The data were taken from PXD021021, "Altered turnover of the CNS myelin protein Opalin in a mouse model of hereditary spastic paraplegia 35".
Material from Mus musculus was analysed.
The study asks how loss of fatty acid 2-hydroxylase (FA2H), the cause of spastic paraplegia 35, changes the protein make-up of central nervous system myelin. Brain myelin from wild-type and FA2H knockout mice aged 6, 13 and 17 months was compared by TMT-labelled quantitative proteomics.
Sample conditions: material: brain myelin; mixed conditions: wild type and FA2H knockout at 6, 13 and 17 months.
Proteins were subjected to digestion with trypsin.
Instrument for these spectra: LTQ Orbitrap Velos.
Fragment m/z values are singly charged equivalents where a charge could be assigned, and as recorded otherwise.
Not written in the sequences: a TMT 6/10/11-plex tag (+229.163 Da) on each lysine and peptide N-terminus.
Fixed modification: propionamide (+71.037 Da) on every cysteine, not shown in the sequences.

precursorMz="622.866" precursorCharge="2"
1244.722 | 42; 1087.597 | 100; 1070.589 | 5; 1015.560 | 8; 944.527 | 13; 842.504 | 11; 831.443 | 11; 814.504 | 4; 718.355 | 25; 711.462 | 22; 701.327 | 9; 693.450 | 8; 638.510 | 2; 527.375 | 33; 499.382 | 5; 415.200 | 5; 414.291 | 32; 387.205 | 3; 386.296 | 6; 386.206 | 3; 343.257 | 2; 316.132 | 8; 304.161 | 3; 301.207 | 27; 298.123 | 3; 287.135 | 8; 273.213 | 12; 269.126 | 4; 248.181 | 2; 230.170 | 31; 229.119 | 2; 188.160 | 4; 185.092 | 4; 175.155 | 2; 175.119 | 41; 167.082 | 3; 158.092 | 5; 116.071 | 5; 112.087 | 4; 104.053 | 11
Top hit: ALLPSMVER - 0.99
Mods: only the fixed ones | Elemental formula: C52[13C]4H98N13[15N]O15S | Intensity explained: 74% | Backbone bonds with an ion: 7 of 8 | Protein: Dehydrogenase/reductase SDR family member 7B (Dhrs7b, Q99J47) | Protein's organism: Mus musculus | Precursor neutral mass: 1243.717 Da
Peak annotations:
1244.722 | 42 = precursor; 1087.597 | 100 = unknown; 1070.589 | 5 = unknown; 1015.560 | 8 = unknown; 944.527 | 13 = y8; 842.504 | 11 = b6; 831.443 | 11 = y7; 814.504 | 4 = a6; 718.355 | 25 = y6; 711.462 | 22 = b5; 701.327 | 9 = y6-NH3; 693.450 | 8 = b5-H2O; 638.510 | 2 = unknown; 527.375 | 33 = b3; 499.382 | 5 = a3; 415.200 | 5 = internal PSMV; 414.291 | 32 = b2; 387.205 | 3 = unknown; 386.296 | 6 = a2; 386.206 | 3 = y3-NH3; 343.257 | 2 = unknown; 316.132 | 8 = internal PSM; 304.161 | 3 = y2; 301.207 | 27 = b1; 298.123 | 3 = internal PSM-H2O; 287.135 | 8 = y2-NH3; 273.213 | 12 = a1; 269.126 | 4 = unknown; 248.181 | 2 = unknown; 230.170 | 31 = tag ion; 229.119 | 2 = internal VE; 188.160 | 4 = unknown; 185.092 | 4 = internal PS; 175.155 | 2 = unknown; 175.119 | 41 = y1; 167.082 | 3 = internal PS-H2O; 158.092 | 5 = y1-NH3; 116.071 | 5 = unknown; 112.087 | 4 = Imm-R-NH3; 104.053 | 11 = Imm-M